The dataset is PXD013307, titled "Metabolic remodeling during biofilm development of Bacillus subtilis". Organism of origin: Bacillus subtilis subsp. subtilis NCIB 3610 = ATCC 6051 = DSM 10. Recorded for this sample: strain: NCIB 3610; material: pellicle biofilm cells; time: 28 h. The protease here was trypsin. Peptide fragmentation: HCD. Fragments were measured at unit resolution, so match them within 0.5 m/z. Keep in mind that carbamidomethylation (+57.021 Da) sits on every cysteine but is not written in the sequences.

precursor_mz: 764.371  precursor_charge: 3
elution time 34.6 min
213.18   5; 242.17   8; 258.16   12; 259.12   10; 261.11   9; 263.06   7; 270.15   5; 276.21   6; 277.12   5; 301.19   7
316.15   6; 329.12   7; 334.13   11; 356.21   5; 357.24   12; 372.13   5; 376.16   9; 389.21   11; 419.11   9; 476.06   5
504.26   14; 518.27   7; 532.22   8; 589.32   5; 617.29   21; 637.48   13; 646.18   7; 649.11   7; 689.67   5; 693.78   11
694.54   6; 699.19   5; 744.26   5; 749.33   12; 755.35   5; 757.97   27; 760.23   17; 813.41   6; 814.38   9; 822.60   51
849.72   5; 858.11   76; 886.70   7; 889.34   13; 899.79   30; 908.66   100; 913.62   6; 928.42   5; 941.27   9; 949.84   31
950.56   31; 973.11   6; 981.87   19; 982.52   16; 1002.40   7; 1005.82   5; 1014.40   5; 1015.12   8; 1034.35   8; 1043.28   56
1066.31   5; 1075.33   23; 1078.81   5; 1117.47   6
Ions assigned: 258.16 (y_2-H2O); 276.21 (y_2); 329.12 (b_4); 372.13 (y_3-NH3); 389.21 (y_3); 476.06 (b_5); 518.27 (y_4); 637.48 (y_10^2); 646.18 (y_5); 693.78 (y_11^2); 760.23 (y_6); 822.60 (y_13^2); 858.11 (y_14^2); 889.34 (y_7); 908.66 (y_15^2); 981.87 (y_16^2); 1002.40 (y_8); 1075.33 (y_18^2); 1117.47 (y_9)
Assignment: AAGEM(+15.99)TAEQLRDIENQEITR
Posterior probability: 99%
Mods: oxidation on M5; Formula: C92H155N29O37S; Matched intensity: 45%; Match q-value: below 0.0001; Source protein: Uncharacterized protein YxjH (yxjH, P42319); Residues: 42-61; Taxon: Bacillus subtilis; Precursor neutral mass: 2290.091 Da